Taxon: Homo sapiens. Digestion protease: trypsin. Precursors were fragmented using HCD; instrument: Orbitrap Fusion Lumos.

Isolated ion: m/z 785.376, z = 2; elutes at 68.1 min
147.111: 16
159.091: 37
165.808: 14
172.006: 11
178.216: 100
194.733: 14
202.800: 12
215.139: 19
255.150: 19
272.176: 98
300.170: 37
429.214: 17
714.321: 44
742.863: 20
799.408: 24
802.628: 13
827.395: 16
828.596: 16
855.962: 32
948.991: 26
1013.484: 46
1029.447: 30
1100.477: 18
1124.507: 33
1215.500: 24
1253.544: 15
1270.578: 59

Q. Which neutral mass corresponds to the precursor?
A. Computed: 1568.737 Da. Method: (m/z − 1.00728) × 2.

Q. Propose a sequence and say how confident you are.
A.
1. WIEQWIK[GG]DHNS 99%

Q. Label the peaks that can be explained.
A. a2 = 272.176; y9 = 1270.578; y7 = 1013.484; y5 = 714.321; b2 = 300.170; immonium W = 159.091; y8-NH3 = 1124.507; b3 = 429.214; y6 = 827.395; y9-NH3 = 1253.544

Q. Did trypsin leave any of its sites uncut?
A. None were missed.

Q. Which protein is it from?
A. Adenylate kinase isoenzyme 6 (AK6, Q9Y3D8), residues 162 to 172.